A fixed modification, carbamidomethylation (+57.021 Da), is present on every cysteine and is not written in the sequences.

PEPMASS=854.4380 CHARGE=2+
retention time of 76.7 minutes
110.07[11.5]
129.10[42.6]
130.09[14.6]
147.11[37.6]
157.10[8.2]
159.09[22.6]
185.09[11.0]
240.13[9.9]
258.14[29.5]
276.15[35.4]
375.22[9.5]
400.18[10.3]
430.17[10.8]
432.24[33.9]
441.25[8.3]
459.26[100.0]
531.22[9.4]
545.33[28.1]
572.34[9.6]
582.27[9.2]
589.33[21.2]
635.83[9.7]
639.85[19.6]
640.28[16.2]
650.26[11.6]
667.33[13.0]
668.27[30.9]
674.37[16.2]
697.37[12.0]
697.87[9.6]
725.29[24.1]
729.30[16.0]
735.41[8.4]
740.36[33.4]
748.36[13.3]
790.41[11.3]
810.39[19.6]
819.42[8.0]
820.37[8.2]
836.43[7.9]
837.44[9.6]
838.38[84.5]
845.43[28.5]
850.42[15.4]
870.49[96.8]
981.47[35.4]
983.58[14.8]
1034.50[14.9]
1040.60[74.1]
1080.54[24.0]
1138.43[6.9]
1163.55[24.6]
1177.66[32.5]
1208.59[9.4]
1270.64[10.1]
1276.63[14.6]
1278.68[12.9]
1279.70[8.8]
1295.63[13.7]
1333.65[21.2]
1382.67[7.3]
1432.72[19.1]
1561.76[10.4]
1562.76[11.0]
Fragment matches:
870.49 → y8
838.38 → b8
1040.60 → y10
129.10 → y1-18
147.11 → y1
276.15 → y2
432.24 → y4
1177.66 → y11
668.27 → b6
258.14 → y2-18
845.43 → p-18^2
545.33 → y5
1163.55 → b11
725.29 → b7
159.09 → Imm-W
1333.65 → b13
589.33 → y11^2
810.39 → a8
639.85 → y12^2
1432.72 → b14
674.37 → y6
640.28 → a6
1034.50 → b10
983.58 → y9
1276.63 → b12
130.09 → y1-17
667.33 → b13^2
697.37 → y13^2
650.26 → b6-18
110.07 → Imm-H
790.41 → y14^2
1562.76 → b15 isotope
430.17 → b4
1561.76 → b15
375.22 → y3
531.22 → b5
582.27 → b11^2
820.37 → b8-18
157.10 → internal-GV
Best match: AGWDTHGLPVELGVEK
Match probability: 0.99
Modified residues: none | Chemical formula: C77H118N20O24 | Calculated monoisotopic mass: 1706.8628 Da | Precursor error: -0.8 ppm | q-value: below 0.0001
Likely also present: DDPSSQVMDYIPSQK [z=2] - y4 459.26, y5 572.34, b7 729.30, y6 735.41, y7 850.42, y8 981.47, y9 1080.54, b10 1138.43, y10 1208.59, y11 1295.63, y12 1382.67

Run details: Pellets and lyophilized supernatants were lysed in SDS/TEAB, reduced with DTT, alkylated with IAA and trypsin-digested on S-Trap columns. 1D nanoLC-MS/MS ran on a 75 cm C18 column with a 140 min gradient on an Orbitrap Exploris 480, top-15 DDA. Enzymatic digestion was performed using trypsin. For these measurements the instrument was Orbitrap Exploris 480 and fragmentation was done by HCD.